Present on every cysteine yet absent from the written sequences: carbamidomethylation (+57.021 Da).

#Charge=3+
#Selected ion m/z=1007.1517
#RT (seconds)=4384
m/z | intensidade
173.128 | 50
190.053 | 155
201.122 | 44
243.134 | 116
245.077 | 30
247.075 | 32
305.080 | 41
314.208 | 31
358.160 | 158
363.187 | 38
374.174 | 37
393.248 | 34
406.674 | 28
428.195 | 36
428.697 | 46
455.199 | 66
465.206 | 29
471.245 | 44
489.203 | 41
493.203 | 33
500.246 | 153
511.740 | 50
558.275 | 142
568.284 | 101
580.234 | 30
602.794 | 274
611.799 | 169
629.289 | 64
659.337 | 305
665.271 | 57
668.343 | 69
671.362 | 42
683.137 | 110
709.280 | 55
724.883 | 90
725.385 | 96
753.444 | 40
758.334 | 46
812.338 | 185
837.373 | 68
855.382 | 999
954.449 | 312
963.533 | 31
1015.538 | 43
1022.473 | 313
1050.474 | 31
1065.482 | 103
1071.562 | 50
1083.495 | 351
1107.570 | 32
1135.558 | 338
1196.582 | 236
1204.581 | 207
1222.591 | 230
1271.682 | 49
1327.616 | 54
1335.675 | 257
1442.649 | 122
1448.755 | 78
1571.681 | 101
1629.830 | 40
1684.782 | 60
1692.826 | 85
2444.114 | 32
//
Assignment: [Acetyl]-M[Oxidation]DFGRFPIISILEDMLEVPEEHSEK (prob. 99%)
Chemical formula: C134H207N31O44S2 | Explained intensity: 92% | Cleavages seen: 20 of 24 | Order not shown by the fragments: F3-R5, S23-K25
Assigned peaks: 173.128 -> int(IS-CO), 190.053 -> b1, 201.122 -> int(IS), 243.134 -> int(LE), 245.077 -> int(ED), 247.075 -> int(DM), 305.080 -> b2, 314.208 -> int(IIS), 358.160 -> int(LED), 363.187 -> y3, 374.174 -> int(MLE), 406.674 -> b6^2, 428.195 -> y7^2, 455.199 -> b7^2, 471.245 -> int(ILED), 489.203 -> int(LEDM), 493.203 -> int(PEEH), 500.246 -> y4, 511.740 -> b8^2, 568.284 -> b9^2, 580.234 -> int(PEEHS), 602.794 -> b10-H2O^2, 611.799 -> b10^2, 629.289 -> y5, 659.337 -> b11-H2O^2, 665.271 -> b5, 668.343 -> b11^2, 709.280 -> int(PEEHSE), 724.883 -> b12^2, 725.385 -> b12^2 isotope, 758.334 -> y6, 812.338 -> b6, 837.373 -> y7-H2O, 855.382 -> y7, 954.449 -> y8, 1022.473 -> b8, 1065.482 -> y9-H2O, 1071.562 -> b9-CH4SO, 1083.495 -> y9, 1107.570 -> a9, 1135.558 -> b9, 1196.582 -> y10, 1204.581 -> b10-H2O, 1222.591 -> b10, 1271.682 -> b11-CH4SO, 1327.616 -> y11, 1335.675 -> b11, 1442.649 -> y12, 1448.755 -> b12, 1571.681 -> y13, 1684.782 -> y14, 1692.826 -> b14

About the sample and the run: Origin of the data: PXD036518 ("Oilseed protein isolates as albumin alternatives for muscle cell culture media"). Recorded for this sample: organism: Brassica napus; material: rapeseed protein isolate; extract: alkaline extraction, acid precipitation, soluble at pH 7.2, ultrafiltration 3 kDa. The peptides come from proteins digested with trypsin. Acquisition details: instrument Orbitrap Exploris 480, fragmentation HCD.